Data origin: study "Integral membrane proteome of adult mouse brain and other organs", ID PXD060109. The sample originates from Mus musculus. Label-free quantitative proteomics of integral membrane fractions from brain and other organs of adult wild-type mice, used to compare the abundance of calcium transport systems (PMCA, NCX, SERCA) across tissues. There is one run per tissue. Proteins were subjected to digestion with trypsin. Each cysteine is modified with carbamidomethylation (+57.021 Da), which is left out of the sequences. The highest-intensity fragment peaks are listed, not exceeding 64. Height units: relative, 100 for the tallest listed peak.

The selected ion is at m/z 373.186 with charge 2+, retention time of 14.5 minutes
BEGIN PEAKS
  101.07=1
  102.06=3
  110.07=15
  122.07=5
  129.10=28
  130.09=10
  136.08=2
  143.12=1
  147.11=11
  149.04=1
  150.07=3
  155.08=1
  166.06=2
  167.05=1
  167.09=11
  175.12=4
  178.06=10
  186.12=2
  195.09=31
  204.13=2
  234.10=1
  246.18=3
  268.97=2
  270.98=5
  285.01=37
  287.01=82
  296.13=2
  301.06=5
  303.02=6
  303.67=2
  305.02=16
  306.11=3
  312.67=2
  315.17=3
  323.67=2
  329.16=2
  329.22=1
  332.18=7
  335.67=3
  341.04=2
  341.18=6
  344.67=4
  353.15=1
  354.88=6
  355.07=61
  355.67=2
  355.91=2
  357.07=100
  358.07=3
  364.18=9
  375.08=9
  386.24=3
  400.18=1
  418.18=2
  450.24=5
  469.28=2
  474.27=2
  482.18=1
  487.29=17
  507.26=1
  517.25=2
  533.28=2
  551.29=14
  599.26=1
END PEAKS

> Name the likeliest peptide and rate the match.
GHTGM[Oxidation]VK
Conf.: 0.99

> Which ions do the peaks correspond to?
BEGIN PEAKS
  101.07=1 n/a
  102.06=3 n/a
  110.07=15 imm H
  122.07=5 n/a
  129.10=28 y1-H2O
  130.09=10 y1-NH3
  136.08=2 n/a
  143.12=1 n/a
  147.11=11 y1
  149.04=1 n/a
  150.07=3 n/a
  155.08=1 n/a
  166.06=2 n/a
  167.05=1 n/a
  167.09=11 a2
  175.12=4 n/a
  178.06=10 n/a
  186.12=2 n/a
  195.09=31 b2
  204.13=2 n/a
  234.10=1 n/a
  246.18=3 y2
  268.97=2 n/a
  270.98=5 n/a
  285.01=37 n/a
  287.01=82 n/a
  296.13=2 b3
  301.06=5 n/a
  303.02=6 n/a
  303.67=2 n/a
  305.02=16 n/a
  306.11=3 int. TGM[Oxidation]
  312.67=2 y6-CH4SO²⁺
  315.17=3 n/a
  323.67=2 n/a
  329.16=2 n/a
  329.22=1 y3-CH4SO
  332.18=7 n/a
  335.67=3 y6-H2O²⁺
  341.04=2 n/a
  341.18=6 precursor-CH4SO²⁺
  344.67=4 y6²⁺
  353.15=1 b4
  354.88=6 n/a
  355.07=61 n/a
  355.67=2 n/a
  355.91=2 n/a
  357.07=100 n/a
  358.07=3 n/a
  364.18=9 precursor-H2O²⁺
  375.08=9 n/a
  386.24=3 y4-CH4SO
  400.18=1 n/a
  418.18=2 n/a
  450.24=5 y4
  469.28=2 n/a
  474.27=2 n/a
  482.18=1 b5-H2O
  487.29=17 y5-CH4SO
  507.26=1 n/a
  517.25=2 n/a
  533.28=2 y5-H2O
  551.29=14 y5
  599.26=1 b6
END PEAKS

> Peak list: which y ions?
y1, y2, y4, y5 and y6.